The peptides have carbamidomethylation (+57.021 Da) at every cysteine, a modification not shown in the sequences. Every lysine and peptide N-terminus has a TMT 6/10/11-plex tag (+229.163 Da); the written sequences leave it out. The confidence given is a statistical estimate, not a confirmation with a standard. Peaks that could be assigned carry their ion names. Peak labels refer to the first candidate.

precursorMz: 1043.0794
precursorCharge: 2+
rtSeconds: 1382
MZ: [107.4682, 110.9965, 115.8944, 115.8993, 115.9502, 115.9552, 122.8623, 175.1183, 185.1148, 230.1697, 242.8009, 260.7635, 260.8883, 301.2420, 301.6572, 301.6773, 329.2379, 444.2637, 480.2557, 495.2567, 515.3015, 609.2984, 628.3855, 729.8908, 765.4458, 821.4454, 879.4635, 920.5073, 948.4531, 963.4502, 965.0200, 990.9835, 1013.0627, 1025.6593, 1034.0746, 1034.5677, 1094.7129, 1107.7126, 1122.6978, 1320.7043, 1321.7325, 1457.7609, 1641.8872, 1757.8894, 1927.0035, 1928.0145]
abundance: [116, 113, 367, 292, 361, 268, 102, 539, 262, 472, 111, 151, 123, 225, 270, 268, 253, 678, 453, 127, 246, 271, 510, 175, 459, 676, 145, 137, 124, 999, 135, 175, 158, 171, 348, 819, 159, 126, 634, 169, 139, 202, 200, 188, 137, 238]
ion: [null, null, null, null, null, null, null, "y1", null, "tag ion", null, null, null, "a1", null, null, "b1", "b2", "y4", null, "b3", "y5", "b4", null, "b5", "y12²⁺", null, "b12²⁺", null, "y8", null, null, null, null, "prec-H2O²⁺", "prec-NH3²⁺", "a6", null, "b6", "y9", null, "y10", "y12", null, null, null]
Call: VDALHKPQEEYAAR
Confidence: 0.99
Next best: nothing close
Modifications: only the fixed ones; Theoretical neutral mass: 2084.1420 Da; Backbone bonds with an ion: 10 of 13; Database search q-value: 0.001; From protein: CoA protein activase (DQK91_20115, A0A6P1ZAP5); Taxon: Oceanidesulfovibrio marinus

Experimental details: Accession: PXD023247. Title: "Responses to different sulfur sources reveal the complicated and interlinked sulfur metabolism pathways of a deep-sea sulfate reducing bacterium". Species sampled: Oceanidesulfovibrio marinus. The sample: run type: fraction series; strain: CS1; material: cells. Proteins were digested with trypsin. The instrument in this experiment was Q Exactive Plus; ions were fragmented by HCD.